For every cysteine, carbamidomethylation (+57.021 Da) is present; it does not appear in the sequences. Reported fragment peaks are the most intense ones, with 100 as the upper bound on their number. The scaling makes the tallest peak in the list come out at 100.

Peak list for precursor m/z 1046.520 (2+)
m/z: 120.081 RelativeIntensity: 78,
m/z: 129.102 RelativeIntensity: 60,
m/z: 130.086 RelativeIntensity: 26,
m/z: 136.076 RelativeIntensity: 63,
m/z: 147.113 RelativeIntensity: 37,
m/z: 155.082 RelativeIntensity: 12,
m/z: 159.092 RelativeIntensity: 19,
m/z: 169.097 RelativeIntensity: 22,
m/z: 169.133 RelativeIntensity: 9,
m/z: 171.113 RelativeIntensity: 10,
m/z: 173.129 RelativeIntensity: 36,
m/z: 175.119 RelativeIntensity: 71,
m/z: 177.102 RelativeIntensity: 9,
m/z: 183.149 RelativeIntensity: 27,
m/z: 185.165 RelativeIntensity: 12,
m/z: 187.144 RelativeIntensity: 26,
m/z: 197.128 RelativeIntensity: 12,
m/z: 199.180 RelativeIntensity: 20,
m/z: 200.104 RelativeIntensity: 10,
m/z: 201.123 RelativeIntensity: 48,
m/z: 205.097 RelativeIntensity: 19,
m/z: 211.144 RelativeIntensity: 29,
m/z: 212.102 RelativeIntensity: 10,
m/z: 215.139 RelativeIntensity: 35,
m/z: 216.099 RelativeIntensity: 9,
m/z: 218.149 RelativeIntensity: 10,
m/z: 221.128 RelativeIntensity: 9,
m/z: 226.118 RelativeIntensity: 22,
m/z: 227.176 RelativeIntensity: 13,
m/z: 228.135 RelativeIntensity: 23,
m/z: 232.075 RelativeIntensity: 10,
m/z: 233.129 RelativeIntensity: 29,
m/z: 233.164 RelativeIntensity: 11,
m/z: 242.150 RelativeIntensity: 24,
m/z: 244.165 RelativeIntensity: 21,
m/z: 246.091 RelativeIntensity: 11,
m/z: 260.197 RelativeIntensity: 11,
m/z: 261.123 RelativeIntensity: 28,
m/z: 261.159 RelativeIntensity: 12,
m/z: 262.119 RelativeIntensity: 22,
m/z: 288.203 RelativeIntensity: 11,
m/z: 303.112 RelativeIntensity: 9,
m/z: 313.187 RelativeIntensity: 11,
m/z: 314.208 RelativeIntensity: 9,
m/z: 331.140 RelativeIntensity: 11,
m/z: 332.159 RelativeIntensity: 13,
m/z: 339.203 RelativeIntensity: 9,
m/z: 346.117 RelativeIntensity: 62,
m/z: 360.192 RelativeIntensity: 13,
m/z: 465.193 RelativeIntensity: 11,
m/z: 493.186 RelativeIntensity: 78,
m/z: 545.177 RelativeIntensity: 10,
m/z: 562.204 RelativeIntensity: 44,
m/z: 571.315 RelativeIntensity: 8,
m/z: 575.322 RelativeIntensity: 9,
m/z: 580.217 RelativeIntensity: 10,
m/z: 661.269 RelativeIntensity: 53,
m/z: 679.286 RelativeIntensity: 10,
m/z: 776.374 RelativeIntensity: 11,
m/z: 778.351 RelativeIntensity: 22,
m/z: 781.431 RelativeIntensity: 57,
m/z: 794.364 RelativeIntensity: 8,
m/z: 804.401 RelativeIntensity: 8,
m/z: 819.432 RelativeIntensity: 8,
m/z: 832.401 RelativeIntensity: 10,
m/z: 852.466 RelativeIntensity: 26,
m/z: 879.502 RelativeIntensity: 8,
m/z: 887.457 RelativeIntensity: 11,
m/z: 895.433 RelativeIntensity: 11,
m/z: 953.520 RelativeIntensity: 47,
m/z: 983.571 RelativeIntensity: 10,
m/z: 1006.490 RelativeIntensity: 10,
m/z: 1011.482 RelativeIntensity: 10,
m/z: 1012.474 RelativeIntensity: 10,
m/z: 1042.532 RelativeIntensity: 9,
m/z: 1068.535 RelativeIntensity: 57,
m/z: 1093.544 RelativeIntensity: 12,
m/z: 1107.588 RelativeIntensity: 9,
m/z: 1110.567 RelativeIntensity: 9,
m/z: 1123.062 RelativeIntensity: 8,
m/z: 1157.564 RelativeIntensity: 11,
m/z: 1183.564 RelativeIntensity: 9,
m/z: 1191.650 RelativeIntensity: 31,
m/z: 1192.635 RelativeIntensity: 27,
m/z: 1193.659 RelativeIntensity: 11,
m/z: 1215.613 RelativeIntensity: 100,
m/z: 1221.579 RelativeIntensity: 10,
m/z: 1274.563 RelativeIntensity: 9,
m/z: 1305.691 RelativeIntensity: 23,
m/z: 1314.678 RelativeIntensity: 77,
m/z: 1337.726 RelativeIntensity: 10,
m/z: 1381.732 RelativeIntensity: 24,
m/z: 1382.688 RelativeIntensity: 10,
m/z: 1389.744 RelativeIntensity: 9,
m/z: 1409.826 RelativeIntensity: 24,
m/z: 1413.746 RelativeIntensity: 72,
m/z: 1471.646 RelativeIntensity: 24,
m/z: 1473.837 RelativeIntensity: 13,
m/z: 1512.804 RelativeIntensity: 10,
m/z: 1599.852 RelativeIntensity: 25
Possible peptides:
#1 [Carbamyl]-GMNFSVVVFDTAPTGHTLR: 0.90
Modified residues: carbamylation on the N-terminus
Calculated monoisotopic mass: 2091.0208 Da
From protein: ATPase GET3 (GET3, O43681)
Protein positions: 157-175
Species: Homo sapiens
Neutral mass: 2091.025 Da
Fragment annotation:
m/z 175.12: y1
m/z 288.20: y2
m/z 781.43: y7
m/z 852.47: y8
m/z 953.52: y9
m/z 1068.54: y10
m/z 1215.61: y11
m/z 1314.68: y12
m/z 1413.75: y13
m/z 1512.80: y14
m/z 1599.85: y15
m/z 232.08: b2
m/z 346.12: b3
m/z 493.19: b4
m/z 580.22: b5
m/z 679.29: b6
m/z 778.35: b7
m/z 562.20: b5-H2O
m/z 661.27: b6-H2O
m/z 1006.49: b9-H2O
m/z 465.19: a4
m/z 169.10: int(AP)
m/z 187.14: int(TL-CO)
m/z 197.13: int(TL-H2O)
m/z 215.14: int(TL)
m/z 246.09: int(MN)
m/z 262.12: int(NF)
m/z 120.08: F immonium

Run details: Biological source: Homo sapiens. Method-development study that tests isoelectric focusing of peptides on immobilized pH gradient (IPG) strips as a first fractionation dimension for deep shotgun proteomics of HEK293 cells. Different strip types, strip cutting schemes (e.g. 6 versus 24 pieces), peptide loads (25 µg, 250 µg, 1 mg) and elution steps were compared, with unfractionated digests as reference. Sample details: run type: fraction series; strain: HEK293; material: cells; dose: 250 µg peptide; fraction: 04. The proteins underwent trypsin digestion. Method used for fragmentation: HCD.